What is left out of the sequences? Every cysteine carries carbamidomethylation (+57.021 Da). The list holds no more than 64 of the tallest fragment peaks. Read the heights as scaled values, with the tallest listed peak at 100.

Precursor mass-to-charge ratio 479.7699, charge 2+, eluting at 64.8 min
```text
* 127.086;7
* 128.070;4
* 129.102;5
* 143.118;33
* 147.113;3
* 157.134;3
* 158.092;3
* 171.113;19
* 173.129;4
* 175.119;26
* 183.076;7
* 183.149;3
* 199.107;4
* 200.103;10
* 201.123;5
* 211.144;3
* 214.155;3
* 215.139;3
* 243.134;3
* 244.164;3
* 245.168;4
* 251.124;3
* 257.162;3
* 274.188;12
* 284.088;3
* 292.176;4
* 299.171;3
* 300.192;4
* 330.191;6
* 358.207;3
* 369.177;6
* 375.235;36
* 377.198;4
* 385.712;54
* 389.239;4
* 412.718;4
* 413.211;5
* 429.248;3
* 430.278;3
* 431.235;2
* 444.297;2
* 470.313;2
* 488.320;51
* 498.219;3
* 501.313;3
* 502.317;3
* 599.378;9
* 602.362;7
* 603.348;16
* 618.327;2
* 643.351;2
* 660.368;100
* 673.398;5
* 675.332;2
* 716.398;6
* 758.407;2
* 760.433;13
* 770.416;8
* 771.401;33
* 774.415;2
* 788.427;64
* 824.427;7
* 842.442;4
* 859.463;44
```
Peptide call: VAQGDLTVR (99%)
Modified residues: none
Formula: C40H71N13O14
Explained intensity: 76%
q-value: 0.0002
Source protein: RNA polymerase-binding transcription factor CarD (carD, P9WJG3)
Location: 39-47
Species: Mycobacterium tuberculosis
Observed mass: 957.525 Da
Order taken from the database: none
Ion assignments:
175.12	y1
274.19	y2
375.24	y3
488.32	y4
603.35	y5
660.37	y6
788.43	y7
859.46	y8
171.11	b2
299.17	b3
158.09	y1-NH3
257.16	y2-NH3
358.21	y3-NH3
470.31	y4-H2O
770.42	y7-H2O
771.40	y7-NH3
385.71	y7-H2O++
842.44	y8-NH3
143.12	a2
173.13	int(TV-CO)
200.10	int(AQ)
201.12	int(TV)
215.14	int(LT)

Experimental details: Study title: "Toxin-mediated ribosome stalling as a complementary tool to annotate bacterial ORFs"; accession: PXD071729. Origin (species): Mycobacterium tuberculosis H37Rv. enzyme=trypsin. For these measurements the instrument was Orbitrap Eclipse.